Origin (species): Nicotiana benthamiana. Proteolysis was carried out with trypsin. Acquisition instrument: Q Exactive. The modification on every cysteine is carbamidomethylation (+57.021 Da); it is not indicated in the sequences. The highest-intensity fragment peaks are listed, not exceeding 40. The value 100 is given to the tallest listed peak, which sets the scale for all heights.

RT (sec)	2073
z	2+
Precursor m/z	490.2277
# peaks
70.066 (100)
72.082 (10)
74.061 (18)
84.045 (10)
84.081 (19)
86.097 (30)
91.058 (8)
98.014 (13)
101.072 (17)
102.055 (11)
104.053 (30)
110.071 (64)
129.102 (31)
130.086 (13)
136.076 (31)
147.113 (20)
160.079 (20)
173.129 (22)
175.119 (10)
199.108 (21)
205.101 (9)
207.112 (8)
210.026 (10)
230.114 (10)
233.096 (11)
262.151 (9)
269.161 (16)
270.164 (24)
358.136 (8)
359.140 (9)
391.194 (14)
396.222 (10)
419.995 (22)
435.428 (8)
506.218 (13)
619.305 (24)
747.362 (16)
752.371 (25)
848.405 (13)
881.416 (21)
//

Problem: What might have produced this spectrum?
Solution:
- MTQIDESR (very high, 99%)

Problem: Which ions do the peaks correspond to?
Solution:
86.097,immonium L/I
104.053,immonium M
619.305,y(5)
74.061,immonium T
101.072,immonium Q
747.362,y(6)
391.194,y(3)
848.405,y(7)
506.218,y(4)
233.096,b(2)
102.055,immonium E
175.119,y(1)
84.045,immonium E-H2O
205.101,a(2)
262.151,y(2)

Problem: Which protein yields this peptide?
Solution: Histone-lysine N-methyltransferase, H3 lysine-9 specific SUVH1 (SUVH1, Q93YF5, Nicotiana tabacum), residues 227 to 234; the same sequence is also encoded elsewhere (other genes: 2).

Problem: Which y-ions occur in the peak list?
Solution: y1, y2, y3, y4, y5, y6 and y7.

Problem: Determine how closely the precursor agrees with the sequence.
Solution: Expected m/z 490.2293; deviation -3.3 ppm.

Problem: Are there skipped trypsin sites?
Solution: No missed sites.